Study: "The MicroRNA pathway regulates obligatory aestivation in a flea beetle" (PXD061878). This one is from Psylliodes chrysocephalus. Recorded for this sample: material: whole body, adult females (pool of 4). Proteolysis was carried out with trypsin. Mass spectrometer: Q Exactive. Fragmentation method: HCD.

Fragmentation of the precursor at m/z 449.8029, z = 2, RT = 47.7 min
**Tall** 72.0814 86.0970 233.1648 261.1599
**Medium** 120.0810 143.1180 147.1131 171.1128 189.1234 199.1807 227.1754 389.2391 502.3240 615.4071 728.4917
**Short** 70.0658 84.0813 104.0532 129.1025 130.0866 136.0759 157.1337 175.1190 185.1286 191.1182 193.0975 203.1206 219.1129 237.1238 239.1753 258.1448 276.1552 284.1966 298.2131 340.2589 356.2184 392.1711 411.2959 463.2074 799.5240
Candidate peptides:
* VAILLLEK	99%
Elemental formula: C43H79N9O11
Share of listed intensity explained: 66%
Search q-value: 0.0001
From protein: Trehalose 6-phosphate phosphatase (PSYICH_LOCUS522, A0A9P0G3K2)
Residues: 192-199
Measured neutral mass: 897.591 Da
Peak annotations:
Imm-L/I	86.10
Imm-V	72.08
a(2)+	143.12
b(2)+	171.11
int IL-CO	199.18
int IL	227.18
y(5)+	615.41
y(4)+	502.32
y(6)+	728.49
y(1)+	147.11
y(3)+	389.24
int ILL	340.26
y(7)+	799.52
y(1)-H2O+	129.10
y(2)+	276.16
Imm-K-NH3	84.08
y(2)-H2O+	258.14
b(3)+	284.20
int AI-CO	157.13
int AIL	298.21
y(1)-NH3+	130.09
int AI	185.13
int AILL	411.30
int LLE	356.22